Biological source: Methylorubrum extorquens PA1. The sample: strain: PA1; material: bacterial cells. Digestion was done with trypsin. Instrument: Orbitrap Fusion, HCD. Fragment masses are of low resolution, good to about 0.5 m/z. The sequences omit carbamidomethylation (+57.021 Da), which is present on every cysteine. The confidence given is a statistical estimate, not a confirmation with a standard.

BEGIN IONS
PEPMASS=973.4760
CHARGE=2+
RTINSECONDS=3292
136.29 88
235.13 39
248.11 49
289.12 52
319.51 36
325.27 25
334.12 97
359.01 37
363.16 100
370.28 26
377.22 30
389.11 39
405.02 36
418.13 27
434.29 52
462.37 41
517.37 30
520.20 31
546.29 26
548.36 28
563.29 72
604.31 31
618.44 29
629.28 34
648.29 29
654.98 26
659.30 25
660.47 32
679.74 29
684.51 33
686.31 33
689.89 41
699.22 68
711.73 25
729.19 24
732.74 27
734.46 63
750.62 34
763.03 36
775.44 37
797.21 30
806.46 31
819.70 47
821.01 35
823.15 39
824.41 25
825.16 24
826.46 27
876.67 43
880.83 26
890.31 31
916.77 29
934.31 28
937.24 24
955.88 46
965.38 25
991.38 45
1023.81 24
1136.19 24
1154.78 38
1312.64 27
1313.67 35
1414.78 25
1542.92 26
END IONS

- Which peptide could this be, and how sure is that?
  VAYAGATGTYAEEVTVDTK, probability 0.99

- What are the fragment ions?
  248.11 (y2), 363.16 (y3), 563.29 (y5), 991.38 (y9), 1154.78 (y10), 1312.64 (y12), 334.12 (b3), 405.02 (b4), 546.29 (y5-17), 937.24 (b10-18), 377.22 (a4), 462.37 (y4 or b5), 965.38 (prec-17(2+)), 136.29 (immonium Y)